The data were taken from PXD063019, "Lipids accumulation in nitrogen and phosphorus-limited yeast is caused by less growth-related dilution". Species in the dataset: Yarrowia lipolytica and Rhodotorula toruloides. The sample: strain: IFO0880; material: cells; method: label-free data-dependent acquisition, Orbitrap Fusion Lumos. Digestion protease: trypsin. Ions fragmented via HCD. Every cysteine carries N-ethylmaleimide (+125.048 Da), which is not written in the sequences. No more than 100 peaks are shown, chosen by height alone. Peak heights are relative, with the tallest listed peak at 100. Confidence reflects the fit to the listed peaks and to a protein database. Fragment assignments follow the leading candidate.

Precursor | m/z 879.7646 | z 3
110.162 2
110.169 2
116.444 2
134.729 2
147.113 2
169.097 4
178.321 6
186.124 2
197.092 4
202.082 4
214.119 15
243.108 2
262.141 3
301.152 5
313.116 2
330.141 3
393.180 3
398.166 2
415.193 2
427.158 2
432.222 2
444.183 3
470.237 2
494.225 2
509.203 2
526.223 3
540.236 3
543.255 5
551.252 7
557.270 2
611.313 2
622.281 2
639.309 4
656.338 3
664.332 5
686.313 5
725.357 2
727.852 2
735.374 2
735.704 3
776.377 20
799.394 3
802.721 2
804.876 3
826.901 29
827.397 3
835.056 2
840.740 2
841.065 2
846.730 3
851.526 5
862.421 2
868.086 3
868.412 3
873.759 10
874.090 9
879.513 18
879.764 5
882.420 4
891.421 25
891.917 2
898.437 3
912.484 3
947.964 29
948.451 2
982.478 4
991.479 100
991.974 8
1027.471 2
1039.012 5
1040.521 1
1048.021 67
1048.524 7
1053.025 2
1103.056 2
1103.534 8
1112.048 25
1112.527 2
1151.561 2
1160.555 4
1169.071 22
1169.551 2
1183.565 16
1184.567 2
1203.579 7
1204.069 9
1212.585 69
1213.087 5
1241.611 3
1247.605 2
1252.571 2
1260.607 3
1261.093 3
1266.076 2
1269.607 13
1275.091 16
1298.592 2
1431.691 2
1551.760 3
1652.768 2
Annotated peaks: 147.113 y(1) | 262.141 y(2) | 393.180 y(3) | 197.092 y(3)^2 | 494.225 y(4) | 551.252 y(5) | 664.332 y(6) | 735.374 y(7) | 898.437 y(8) | 1027.471 y(9) | 1183.565 y(11) | 1298.592 y(12) | 1551.760 y(14) | 776.377 y(14)^2 | 826.901 y(15)^2 | 891.421 y(16)^2 | 947.964 y(17)^2 | 991.479 y(18)^2 | 1048.021 y(19)^2 | 1112.048 y(20)^2 | 1169.071 y(21)^2 | 1212.585 y(22)^2 | 1269.607 y(23)^2 | 214.119 b(2) | 301.152 b(3) | 415.193 b(4) | 543.255 b(5) | 656.338 b(6) | 882.420 y(16)-H2O^2 | 982.478 y(18)-H2O^2 | 1039.012 y(19)-H2O^2 | 1103.056 y(20)-H2O^2 | 1103.534 y(20)-NH3^2 | 1160.555 y(21)-NH3^2 | 1203.579 y(22)-H2O^2 | 1260.607 y(23)-H2O^2 | 1261.093 y(23)-NH3^2 | 398.166 b(4)-NH3 | 526.223 b(5)-NH3 | 639.309 b(6)-NH3 | 725.357 b(7)-H2O | 186.124 a(2) | 873.759 precursor-H2O^3 | 879.764 precursor^3 | 202.082 internal NS | 243.108 internal NQ | 330.141 internal SNQ | 444.183 internal NSNQ | 470.237 internal TPRN[Deamidated] | 827.397 y(15)^2 iso1 | 874.090 precursor-H2O^3 iso1 | 891.917 y(16)^2 iso1 | 991.974 y(18)^2 iso1 | 1048.524 y(19)^2 iso1 | 1184.567 y(11) iso1 | 1213.087 y(22)^2 iso1
Peptide: VNSNQLSLETPRN[Deamidated]GVEYALGTMDK, 0.98
Modifications: deamidation on N13
Formula: C111H181N31O41S
Monoisotopic mass: 2636.2752 Da
Observed mass: 2636.272 Da